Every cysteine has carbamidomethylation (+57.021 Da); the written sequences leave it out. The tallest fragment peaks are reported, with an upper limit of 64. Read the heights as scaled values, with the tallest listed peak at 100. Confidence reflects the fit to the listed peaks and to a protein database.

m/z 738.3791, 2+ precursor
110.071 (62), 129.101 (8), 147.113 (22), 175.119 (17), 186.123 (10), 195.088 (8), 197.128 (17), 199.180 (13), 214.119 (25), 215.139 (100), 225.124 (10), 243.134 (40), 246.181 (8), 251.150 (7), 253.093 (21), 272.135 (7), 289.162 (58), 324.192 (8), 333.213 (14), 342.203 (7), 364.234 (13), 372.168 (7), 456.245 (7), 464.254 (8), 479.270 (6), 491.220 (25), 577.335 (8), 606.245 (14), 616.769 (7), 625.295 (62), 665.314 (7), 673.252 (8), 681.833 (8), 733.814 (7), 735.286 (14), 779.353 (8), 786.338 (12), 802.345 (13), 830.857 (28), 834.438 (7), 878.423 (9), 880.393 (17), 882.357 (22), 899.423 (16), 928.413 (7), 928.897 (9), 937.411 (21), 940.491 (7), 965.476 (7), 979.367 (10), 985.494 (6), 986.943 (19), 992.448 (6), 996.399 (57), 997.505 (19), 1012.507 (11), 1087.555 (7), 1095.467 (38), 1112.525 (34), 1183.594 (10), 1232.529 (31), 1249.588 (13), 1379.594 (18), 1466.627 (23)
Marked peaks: y1 (147.113); y2 (246.181); y3 (333.213); y4 (464.254); y5 (577.335); y7 (834.438); y8 (997.505); y9 (1112.525); y10 (1249.588); y10^2+ (625.295); y11^2+ (681.833); b3 (364.234); b7 (899.423); b8 (1012.507); y1-H2O (129.101); a2 (199.180); imm(H) (110.071)
Candidate peptides:
1. LLHDYQELMSVK - 0.99
Elemental formula: C66H106N16O20S | Theoretical neutral mass: 1474.7490 Da | Mass error: -3.6 ppm | Backbone bonds with an ion: 10 of 11 | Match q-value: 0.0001 | Organism: Bos taurus | Residues the ladder does not order: Q6-E7
Apparently also in the isolation window: EIVNVGHSFHVNFEDSDNR/3 at m/z 739.01, with y1 (175.119); b2 (243.134); y2 (289.162); b3 (342.203); b4 (456.245); y4 (491.220); y5 (606.245); y6 (735.286); y7 (882.357); y8 (996.399); y9 (1095.467); y10 (1232.529); y11 (1379.594); y12 (1466.627)

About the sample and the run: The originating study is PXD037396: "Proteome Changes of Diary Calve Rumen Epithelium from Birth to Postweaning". Species sampled: Bos taurus. Conditions of this sample: strain: Holstein; material: rumen epithelium. Proteins were digested with trypsin. Peptides were fragmented with HCD and the spectra were recorded on Q Exactive HF.